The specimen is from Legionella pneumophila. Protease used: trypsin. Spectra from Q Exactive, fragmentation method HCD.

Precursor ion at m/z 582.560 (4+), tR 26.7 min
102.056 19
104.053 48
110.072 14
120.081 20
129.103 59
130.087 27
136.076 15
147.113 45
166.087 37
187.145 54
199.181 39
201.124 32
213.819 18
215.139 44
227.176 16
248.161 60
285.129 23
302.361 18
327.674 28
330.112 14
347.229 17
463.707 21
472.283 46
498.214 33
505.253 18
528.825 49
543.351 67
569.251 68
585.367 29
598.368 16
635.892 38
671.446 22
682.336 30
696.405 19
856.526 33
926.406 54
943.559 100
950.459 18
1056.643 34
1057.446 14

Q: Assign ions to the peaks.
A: 147.113 (y1 +K); 248.161 (y2 +T); 347.229 (y3 +V); 543.351 (y5 +PV); 671.446 (y6 +K); 856.526 (y8 +GQ); 943.559 (y9 +S); 472.283 (y9^2); 1056.643 (y10 +I); 528.825 (y10^2); 585.367 (y11^2 +L); 635.892 (y12^2 +T); 498.214 (b4); 569.251 (b5 +A); 285.129 (b5^2); 682.336 (b6 +I); 926.406 (b8 +ED); 463.707 (b8^2); 1057.446 (b9 +M); 129.103 (y1-18); 130.087 (y1-17); 215.139 (y4-17^2); 505.253 (b5-64); 199.181 (internal-LI-28); 201.124 (internal-IS); 227.176 (internal-LI); 102.056 (immonium E); 104.053 (immonium M); 110.072 (immonium H)

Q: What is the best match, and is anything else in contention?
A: VM[+15.9949]NHAIEDMTLISGQKPVVTK, probability 99%

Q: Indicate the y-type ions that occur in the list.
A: y1, y2, y3, y5, y6, y8, y9, y10, y11 and y12.

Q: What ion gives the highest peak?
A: The peak at m/z 943.559 is the ion y9, which here means the last 9 residues (SGQKPVVTK), charge 1+.

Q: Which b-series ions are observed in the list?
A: b4, b5, b6, b8 and b9.